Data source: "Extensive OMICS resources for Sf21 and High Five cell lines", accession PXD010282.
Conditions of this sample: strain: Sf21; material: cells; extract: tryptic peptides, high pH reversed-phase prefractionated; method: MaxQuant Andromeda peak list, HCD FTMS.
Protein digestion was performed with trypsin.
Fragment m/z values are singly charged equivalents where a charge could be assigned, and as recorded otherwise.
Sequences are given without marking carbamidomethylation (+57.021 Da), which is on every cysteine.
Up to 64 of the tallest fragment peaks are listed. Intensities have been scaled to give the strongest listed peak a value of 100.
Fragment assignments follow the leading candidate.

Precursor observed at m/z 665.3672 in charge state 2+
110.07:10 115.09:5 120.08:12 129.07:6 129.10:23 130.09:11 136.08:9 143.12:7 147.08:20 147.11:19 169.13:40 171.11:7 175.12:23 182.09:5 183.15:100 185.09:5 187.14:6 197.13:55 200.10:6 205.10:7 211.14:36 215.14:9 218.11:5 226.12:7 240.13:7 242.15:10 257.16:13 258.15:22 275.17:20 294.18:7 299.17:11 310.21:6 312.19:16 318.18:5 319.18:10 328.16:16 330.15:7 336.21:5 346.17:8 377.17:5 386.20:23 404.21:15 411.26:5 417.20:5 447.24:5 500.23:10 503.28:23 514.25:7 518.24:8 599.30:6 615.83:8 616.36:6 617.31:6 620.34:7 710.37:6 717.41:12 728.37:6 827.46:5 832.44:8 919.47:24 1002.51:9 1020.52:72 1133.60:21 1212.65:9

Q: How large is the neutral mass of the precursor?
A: It is 1328.720 Da, since (m/z − 1.00728) × 2 gives that value.

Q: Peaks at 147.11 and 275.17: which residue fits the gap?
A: The residue matching the gap of 128.06 is glutamine (Q), residue mass 128.06.

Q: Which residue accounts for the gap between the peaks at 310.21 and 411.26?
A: The gap comes to 101.05. The residue that fits is threonine (T), residue mass 101.05.

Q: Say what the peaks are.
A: y1 +K = 147.11; y2 +Q = 275.17; y3 +E = 404.21; y4 +V = 503.28; y6 +TI = 717.41; y7 +N[Deamidated] = 832.44; y8 +S = 919.47; y9 +T = 1020.52; y10 +I = 1133.60; y11++ +P = 615.83; b2 +VP = 197.13; b3 +I = 310.21; b4 +T = 411.26; b8 = 827.46; y1-H2O = 129.10; y1-NH3 = 130.09; y2-H2O = 257.16; y2-NH3 = 258.15; y3-H2O = 386.20; y9-H2O = 1002.51; y11-H2O = 1212.65; a2 = 169.13; int PI-CO = 183.15; int IT-CO = 187.14; int PI = 211.14; int IT = 215.14; int PIT-H2O = 294.18; int PIT = 312.19; int ITSN[Deamidated] = 417.20; int PITSN[Deamidated] = 514.25

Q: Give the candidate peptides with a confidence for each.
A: {"VPITSN[Deamidated]TIVEQK": "confident, 99%"}

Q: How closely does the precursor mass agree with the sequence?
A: Against the calculated m/z of 665.3666, the error is +0.8 ppm.

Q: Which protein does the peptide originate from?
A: 40S ribosomal protein S12 (SFRICE_002296, A0A2H1WRS6, Spodoptera frugiperda), residues 337 to 348; number of other genes with the same peptide: 1.

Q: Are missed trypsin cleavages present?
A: Missed cleavages: none.